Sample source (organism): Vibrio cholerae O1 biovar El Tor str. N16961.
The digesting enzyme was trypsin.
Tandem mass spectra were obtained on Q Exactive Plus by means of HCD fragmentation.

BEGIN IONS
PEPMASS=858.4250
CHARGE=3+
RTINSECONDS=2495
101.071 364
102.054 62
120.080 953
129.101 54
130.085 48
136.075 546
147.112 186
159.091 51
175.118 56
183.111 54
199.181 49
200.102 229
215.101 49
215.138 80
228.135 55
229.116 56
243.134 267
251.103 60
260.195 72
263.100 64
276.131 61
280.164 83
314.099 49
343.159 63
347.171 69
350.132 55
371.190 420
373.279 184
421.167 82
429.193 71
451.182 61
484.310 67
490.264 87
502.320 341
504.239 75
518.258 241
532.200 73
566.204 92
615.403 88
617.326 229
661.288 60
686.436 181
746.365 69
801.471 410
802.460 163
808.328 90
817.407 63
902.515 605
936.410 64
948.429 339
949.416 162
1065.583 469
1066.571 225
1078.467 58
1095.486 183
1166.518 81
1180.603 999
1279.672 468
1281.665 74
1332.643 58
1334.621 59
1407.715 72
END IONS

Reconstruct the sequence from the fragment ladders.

The precursor m/z of 858.4250 at charge 3+ translates to a neutral mass of 2572.253 Da.

From a start of water plus a proton (19.018), the y ions read from the C-terminal end:
y1 147.112: +128.094 = K
y2 260.195: +113.083 = L/I
y3 373.279: +113.084 = L/I
y4 502.320: +129.041 = E
y5 615.403: +113.083 = L/I
y6 686.436: +71.033 = A
y7 801.471: +115.035 = D
y8 902.515: +101.044 = T
y9 1065.583: +163.068 = Y
y10 1180.603: +115.020 = D
y11 1279.672: +99.069 = V
y12 1407.715: +128.043 = Q
The gap from the last y ion to the whole peptide (MH+) is 1165.55, which corresponds to residues left unassigned

In the b series, reading runs from the N-terminus and begins at a proton (1.007):
b2 243.134: +242.127 = a gap that may be E + L/I, or K + N (this step gives no order)
b3 371.190: +128.056 = Q
b4 518.258: +147.068 = F
b5 617.326: +99.068 = V
b6 746.365: +129.039 = E
b8 948.429: +202.064 = a gap that may be A + M, or C + V, or D + S (this step gives no order)
b9 1095.486: +147.057 = F
b10 1166.518: +71.032 = A

These singly charged ions give only part of the sequence: [gap 242.127]QFVE[gap 202.064]FAQVDYTDALELLK. L stands for leucine or isoleucine, which have the same mass.

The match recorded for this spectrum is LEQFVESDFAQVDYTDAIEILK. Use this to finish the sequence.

LE accounts for the 242.127 gap (calc. 242.127).
SD accounts for the 202.064 gap (calc. 202.059).
The whole peptide comes to 2572.258 Da, against 2572.253 measured.

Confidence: 0.99
Matched peaks:
1180.60: y10
120.08: immonium F
902.52: y8
136.08: immonium Y
1065.58: y9
1279.67: y11
371.19: b3
801.47: y7
101.07: immonium Q
502.32: y4
948.43: b8
243.13: b2
518.26: b4
617.33: b5
200.10: internal AQ
147.11: y1
373.28: y3
1095.49: b9
686.44: y6
615.40: y5
490.26: a4
421.17: internal SDFA
1166.52: b10
215.14: a2
504.24: internal EQFV
1407.72: y12
260.20: y2
429.19: internal DAIE
347.17: internal FAQ
746.37: b6
484.31: y4-H2O
263.10: internal DF
343.16: internal QVD
102.05: immonium E
451.18: internal YTDA
276.13: internal QF
1078.47: b9-NH3
229.12: internal VE
350.13: internal SDF
228.14: internal QV
129.10: y1-H2O
215.10: internal VD
130.09: y1-NH3